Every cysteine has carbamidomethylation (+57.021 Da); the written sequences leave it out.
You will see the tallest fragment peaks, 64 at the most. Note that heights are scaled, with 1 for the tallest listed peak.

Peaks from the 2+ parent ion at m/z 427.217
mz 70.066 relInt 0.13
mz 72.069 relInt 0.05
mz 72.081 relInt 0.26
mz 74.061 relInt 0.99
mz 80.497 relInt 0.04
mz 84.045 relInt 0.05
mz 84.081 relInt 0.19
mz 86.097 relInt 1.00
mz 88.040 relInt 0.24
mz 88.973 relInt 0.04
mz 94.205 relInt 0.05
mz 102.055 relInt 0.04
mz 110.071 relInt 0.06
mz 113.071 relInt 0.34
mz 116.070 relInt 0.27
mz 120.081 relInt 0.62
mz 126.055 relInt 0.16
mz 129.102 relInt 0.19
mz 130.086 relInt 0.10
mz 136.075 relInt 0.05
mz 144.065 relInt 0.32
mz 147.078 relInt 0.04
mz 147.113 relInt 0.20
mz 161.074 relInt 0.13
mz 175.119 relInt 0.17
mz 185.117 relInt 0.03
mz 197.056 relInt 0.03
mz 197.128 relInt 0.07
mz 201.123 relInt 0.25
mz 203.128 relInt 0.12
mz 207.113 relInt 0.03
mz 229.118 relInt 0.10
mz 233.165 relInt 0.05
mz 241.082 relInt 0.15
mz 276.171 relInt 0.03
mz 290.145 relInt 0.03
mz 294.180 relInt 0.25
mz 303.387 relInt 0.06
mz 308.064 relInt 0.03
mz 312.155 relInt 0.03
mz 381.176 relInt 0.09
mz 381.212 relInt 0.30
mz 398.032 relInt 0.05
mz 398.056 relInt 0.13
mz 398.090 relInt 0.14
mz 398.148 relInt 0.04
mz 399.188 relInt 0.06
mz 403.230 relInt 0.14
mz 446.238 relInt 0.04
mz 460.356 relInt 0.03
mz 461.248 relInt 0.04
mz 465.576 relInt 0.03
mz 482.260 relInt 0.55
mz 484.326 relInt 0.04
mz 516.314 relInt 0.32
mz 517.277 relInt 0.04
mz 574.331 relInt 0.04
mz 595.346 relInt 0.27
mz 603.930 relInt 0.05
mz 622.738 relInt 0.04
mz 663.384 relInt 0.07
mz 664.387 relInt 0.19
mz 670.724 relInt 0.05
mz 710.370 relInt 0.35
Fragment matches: 86.10 imm. L/I, 74.06 imm. T, 120.08 imm. F, 482.26 y4, 710.37 y6, 144.07 b1, 381.21 y3, 595.35 y5, 116.07 a1, 294.18 y2, 201.12 int DL-CO, 88.04 imm. D, 147.11 y1, 129.10 y1-H2O, 84.08 imm. K-NH3, 241.08 b2-H2O, 229.12 int DL, 130.09 y1-NH3, 276.17 y2-H2O
Assignment: (ac)-TDLTSFK, probability 0.99
Mods: acetylation on the N-terminus | Formula: C38H60N8O14 | Theoretical neutral mass: 852.4229 Da | Matched intensity: 63% | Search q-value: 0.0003 | Precursor neutral mass: 852.419 Da | Order taken from the database: none

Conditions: Taxon: Schistosoma mansoni. Protease used: trypsin. Acquisition was done on Q Exactive HF.